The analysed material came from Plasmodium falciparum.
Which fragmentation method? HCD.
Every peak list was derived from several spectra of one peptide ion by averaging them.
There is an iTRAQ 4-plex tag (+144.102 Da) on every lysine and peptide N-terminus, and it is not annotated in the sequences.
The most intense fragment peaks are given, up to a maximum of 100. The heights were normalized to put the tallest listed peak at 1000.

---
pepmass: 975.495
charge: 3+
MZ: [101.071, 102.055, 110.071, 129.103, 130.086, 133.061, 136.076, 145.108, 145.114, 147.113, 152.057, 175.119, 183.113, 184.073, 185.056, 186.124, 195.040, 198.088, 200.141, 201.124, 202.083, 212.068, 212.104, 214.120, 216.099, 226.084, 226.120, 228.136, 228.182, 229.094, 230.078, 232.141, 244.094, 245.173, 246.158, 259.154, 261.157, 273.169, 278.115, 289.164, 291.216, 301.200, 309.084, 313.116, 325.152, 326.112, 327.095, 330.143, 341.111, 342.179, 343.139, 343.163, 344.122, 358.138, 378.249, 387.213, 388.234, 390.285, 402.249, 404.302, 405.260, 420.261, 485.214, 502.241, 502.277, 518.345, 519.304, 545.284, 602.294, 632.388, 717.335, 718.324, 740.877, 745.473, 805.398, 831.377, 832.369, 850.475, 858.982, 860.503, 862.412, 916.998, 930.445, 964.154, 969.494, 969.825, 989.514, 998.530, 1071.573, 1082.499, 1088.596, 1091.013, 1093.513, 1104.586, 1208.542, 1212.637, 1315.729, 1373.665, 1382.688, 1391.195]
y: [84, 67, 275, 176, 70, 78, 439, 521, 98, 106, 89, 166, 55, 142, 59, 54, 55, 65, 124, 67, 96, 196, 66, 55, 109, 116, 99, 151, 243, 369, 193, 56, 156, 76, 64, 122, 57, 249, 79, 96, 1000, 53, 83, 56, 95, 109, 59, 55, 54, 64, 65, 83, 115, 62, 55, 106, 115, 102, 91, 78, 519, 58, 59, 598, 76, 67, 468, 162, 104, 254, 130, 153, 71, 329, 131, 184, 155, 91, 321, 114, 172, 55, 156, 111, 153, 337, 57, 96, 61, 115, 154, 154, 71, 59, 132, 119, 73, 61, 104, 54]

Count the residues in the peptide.
Residue count: 21.

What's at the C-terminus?
Residue: lysine (K).

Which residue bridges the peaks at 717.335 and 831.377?
For a gap of 114.042, the match is asparagine (N), with residue mass 114.043.

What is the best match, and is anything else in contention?
#1 QNDTNNVYDKENLNNDLLNNK: 99%

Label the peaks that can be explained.
- immonium Q, 101.071
- immonium E, 102.055
- immonium Y, 136.076
- cleaved tag, 145.108
- int. NV-CO, 186.124
- int. TN-H2O, 198.088
- int. NL-CO, 200.141
- int. ND-CO, 202.083
- int. NV, 214.120
- int. TN, 216.099
- int. EN-H2O, 226.084
- int. NL, 228.136
- int. NN, 229.094
- int. ND, 230.078
- int. EN, 244.094
- a(1), 245.173
- b(1), 273.169
- y(1), 291.216
- int. TNN, 330.143
- int. NLN, 342.179
- int. NDL, 343.163
- int. NND, 344.122
- b(2), 387.213
- y(2)-NH3, 388.234
- int. KE, 402.249
- y(2), 405.260
- b(3)-NH3, 485.214
- b(3), 502.241
- y(3)-NH3, 502.277
- y(3), 519.304
- y(4), 632.388
- b(5), 717.335
- b(10)++, 740.877
- y(5), 745.473
- b(11)++, 805.398
- b(6), 831.377
- b(6) isotope, 832.369
- y(12)-NH3++, 850.475
- y(12)++, 858.982
- y(6), 860.503
- b(12)++, 862.412
- b(7), 930.445
- precursor-H2O+++, 969.494
- precursor-NH3+++, 969.825
- y(14)-NH3++, 989.514
- y(8), 1088.596
- b(8), 1093.513
- y(16)++, 1104.586
- b(9), 1208.542
- y(10), 1315.729

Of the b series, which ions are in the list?
b1, b2, b3, b5, b6, b7, b8, b9, b10, b11 and b12.

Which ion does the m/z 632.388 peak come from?
The ion y(4) gives the peak at m/z 632.388; it corresponds to the last 4 residues (LNNK), charge 1+.

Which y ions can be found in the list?
y1, y2, y3, y4, y5, y6, y8, y10, y12 and y16.